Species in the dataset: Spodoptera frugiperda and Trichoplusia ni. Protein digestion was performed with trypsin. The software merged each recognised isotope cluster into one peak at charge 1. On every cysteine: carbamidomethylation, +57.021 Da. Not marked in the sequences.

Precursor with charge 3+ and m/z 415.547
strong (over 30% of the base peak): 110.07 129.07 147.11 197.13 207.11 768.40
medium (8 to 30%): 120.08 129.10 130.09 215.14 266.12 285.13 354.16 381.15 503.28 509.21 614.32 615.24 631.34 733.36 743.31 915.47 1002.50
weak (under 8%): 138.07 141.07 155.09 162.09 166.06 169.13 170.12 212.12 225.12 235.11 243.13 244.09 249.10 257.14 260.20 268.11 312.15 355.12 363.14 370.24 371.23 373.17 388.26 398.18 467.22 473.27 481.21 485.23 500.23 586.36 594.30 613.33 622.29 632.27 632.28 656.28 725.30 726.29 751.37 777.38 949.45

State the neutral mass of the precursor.
1243.619 Da. Working: subtract the proton mass 1.00728 from the m/z, then multiply by 3.

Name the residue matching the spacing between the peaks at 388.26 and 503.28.
The gap amounts to 115.02; the matching residue is aspartate (D) at residue mass 115.03.

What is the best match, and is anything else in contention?
1) EISFHQDQIK 99%

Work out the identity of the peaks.
m/z 147.11: y_1
m/z 260.20: y_2
m/z 388.26: y_3
m/z 503.28: y_4
m/z 631.34: y_5
m/z 768.40: y_6
m/z 915.47: y_7
m/z 1002.50: y_8
m/z 243.13: b_2
m/z 129.10: y_1-H2O
m/z 130.09: y_1-NH3
m/z 370.24: y_3-H2O
m/z 371.23: y_3-NH3
m/z 613.33: y_5-H2O
m/z 614.32: y_5-NH3
m/z 751.37: y_6-NH3
m/z 225.12: b_2-H2O
m/z 312.15: b_3-H2O
m/z 215.14: a_2
m/z 207.11: SF-CO internal
m/z 235.11: SF internal
m/z 244.09: QD internal
m/z 257.14: FH-CO internal
m/z 266.12: HQ internal
m/z 285.13: FH internal
m/z 381.15: HQD internal
m/z 485.23: QDQI internal
m/z 500.23: SFHQ internal
m/z 509.21: HQDQ internal
m/z 110.07: H immonium
m/z 120.08: F immonium

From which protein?
Regulatory protein zeste (SFRICE_004887, A0A2H1VW86, Spodoptera frugiperda), residues 383 to 392; number of other genes with the same peptide: 1.